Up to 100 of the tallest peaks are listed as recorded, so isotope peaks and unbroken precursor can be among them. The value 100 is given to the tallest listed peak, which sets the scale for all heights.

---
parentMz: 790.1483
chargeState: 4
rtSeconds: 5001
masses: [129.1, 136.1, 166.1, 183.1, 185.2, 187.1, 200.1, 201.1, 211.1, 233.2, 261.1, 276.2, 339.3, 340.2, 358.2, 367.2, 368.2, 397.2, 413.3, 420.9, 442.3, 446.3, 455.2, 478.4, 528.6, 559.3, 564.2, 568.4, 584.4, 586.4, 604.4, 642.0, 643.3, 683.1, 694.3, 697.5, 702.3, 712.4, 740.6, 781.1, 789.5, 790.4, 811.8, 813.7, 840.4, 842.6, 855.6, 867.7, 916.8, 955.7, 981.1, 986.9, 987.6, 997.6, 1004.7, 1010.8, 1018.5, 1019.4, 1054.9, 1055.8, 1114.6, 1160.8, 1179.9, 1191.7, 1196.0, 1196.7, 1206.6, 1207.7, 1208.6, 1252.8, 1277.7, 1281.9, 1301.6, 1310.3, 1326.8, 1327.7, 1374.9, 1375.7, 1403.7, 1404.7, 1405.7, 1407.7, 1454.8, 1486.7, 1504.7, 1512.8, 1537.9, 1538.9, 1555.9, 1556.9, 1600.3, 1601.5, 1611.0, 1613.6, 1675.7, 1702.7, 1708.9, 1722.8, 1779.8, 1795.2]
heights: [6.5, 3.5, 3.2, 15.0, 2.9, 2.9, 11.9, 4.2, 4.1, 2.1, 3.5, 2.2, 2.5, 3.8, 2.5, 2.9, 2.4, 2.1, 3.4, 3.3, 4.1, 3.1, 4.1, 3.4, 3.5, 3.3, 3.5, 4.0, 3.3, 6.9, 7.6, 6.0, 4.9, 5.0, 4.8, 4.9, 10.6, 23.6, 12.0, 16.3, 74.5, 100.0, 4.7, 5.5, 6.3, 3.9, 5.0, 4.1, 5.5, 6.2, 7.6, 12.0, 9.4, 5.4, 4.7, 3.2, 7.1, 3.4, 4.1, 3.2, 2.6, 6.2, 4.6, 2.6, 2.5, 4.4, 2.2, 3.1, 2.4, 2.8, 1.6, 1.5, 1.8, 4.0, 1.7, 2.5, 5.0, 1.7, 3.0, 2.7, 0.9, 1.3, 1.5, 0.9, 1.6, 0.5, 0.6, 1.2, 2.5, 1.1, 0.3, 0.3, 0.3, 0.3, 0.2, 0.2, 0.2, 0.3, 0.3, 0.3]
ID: AQPLEDLAGLKELFQTPVC[Trioxidation]TDKPTTHEK
Conf.: 0.90
Monoisotopic mass: 3156.5649 Da
Precursor mass error: -0.3 ppm
Intensity explained: 27%
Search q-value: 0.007
Neutral mass: 3156.564 Da
Assignments: y1-H2O 129.1, b2-NH3 183.1, b2 200.1, y2 276.2, y3 413.3, y7^2+ 420.9, y8^2+ 478.4, y10^2+ 604.4, y6-H2O 694.3, y12^2+ 702.3, y6 712.4, y7 840.4, y8 955.7, y26^3+ 986.9, b27^3+ 1004.7, y20^2+ 1160.8, y21^2+ 1196.0, y10 1207.7, y10 isotope 1208.6, y22^2+ 1252.8, y23^2+ 1310.3, y24^2+ 1374.9, y12 1403.7, y12 isotope 1404.7, y13-H2O 1486.7, y13 1504.7, y15 1779.8

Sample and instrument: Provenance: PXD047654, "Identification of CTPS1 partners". Biological source: Homo sapiens. Sample conditions: strain: HEK293T; material: cells; extract: GFP-Trap immunoprecipitate, on-bead tryptic digest. The protease used was trypsin. Fragmentation by HCD; spectra measured on Orbitrap Fusion. The fragment scans are low resolution (about ±0.5 m/z).